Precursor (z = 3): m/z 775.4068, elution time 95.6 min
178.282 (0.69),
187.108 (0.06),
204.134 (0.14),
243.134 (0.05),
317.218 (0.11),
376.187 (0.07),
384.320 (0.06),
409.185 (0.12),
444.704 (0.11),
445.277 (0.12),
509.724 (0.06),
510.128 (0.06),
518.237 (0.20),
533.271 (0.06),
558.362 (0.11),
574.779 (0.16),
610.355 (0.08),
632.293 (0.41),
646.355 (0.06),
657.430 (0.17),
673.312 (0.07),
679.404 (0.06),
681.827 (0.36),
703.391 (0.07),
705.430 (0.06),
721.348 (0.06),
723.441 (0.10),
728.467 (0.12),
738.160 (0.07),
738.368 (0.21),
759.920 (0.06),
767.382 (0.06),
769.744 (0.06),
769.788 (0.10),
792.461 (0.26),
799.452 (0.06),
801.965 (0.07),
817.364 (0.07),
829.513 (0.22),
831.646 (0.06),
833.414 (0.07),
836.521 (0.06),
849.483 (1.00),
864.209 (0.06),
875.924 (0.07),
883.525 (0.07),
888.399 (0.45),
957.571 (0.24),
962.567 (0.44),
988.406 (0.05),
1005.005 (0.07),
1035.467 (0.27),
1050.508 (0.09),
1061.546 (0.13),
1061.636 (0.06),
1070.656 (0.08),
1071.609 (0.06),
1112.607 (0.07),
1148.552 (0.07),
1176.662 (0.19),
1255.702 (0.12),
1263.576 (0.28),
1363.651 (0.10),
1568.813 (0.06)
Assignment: RLM[Oxidation]NGNDAFLDVIGSFIQLGK, 0.99
PTMs: oxidation on M3 | Elemental formula: C103H166N28O31S | Monoisotopic mass: 2323.1995 Da | Error: -0.4 ppm | Bond coverage: 13 of 20 | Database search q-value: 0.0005 | Protein: Heptaprenyl diphosphate synthase component 1 (hepS, P31112) | Species: Bacillus subtilis | Residues whose order the peaks leave open: R1-D7, G20-K21
Fragment ions:
178.282 (0.69) none,
187.108 (0.06) y2-NH3,
204.134 (0.14) y2,
243.134 (0.05) none,
317.218 (0.11) y3,
376.187 (0.07) internal FLD,
384.320 (0.06) none,
409.185 (0.12) b7²⁺,
444.704 (0.11) b8²⁺,
445.277 (0.12) y4,
509.724 (0.06) b9-NH3²⁺,
510.128 (0.06) none,
518.237 (0.20) b9²⁺,
533.271 (0.06) none,
558.362 (0.11) y5,
574.779 (0.16) b10²⁺,
610.355 (0.08) none,
632.293 (0.41) b11²⁺,
646.355 (0.06) none,
657.430 (0.17) none,
673.312 (0.07) b12-NH3²⁺,
679.404 (0.06) none,
681.827 (0.36) b12²⁺,
703.391 (0.07) none,
705.430 (0.06) y6,
721.348 (0.06) none,
723.441 (0.10) none,
728.467 (0.12) none,
738.160 (0.07) none,
738.368 (0.21) b13²⁺,
759.920 (0.06) none,
767.382 (0.06) none,
769.744 (0.06) none,
769.788 (0.10) none,
792.461 (0.26) y7,
799.452 (0.06) none,
801.965 (0.07) none,
817.364 (0.07) b7,
829.513 (0.22) none,
831.646 (0.06) none,
833.414 (0.07) none,
836.521 (0.06) none,
849.483 (1.00) y8,
864.209 (0.06) none,
875.924 (0.07) none,
883.525 (0.07) none,
888.399 (0.45) b8,
957.571 (0.24) none,
962.567 (0.44) y9,
988.406 (0.05) none,
1005.005 (0.07) none,
1035.467 (0.27) b9,
1050.508 (0.09) none,
1061.546 (0.13) none,
1061.636 (0.06) y10,
1070.656 (0.08) none,
1071.609 (0.06) none,
1112.607 (0.07) none,
1148.552 (0.07) b10,
1176.662 (0.19) y11,
1255.702 (0.12) none,
1263.576 (0.28) b11,
1363.651 (0.10) none,
1568.813 (0.06) none

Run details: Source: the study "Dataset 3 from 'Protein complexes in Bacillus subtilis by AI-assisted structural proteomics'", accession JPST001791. The sample originates from Bacillus subtilis subsp. subtilis str. 168. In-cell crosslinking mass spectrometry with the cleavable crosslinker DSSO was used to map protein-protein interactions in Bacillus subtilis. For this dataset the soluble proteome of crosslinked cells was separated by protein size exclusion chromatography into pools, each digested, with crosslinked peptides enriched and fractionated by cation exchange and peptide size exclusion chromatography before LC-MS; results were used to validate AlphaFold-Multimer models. Sample details: strain: 168; material: cells, soluble proteome; treatment: in-cell crosslinking with DSSO; extract: crosslinked peptides enriched by cation exchange and size exclusion chromatography. The digest was prepared with trypsin. Source instrument: Orbitrap Fusion Lumos.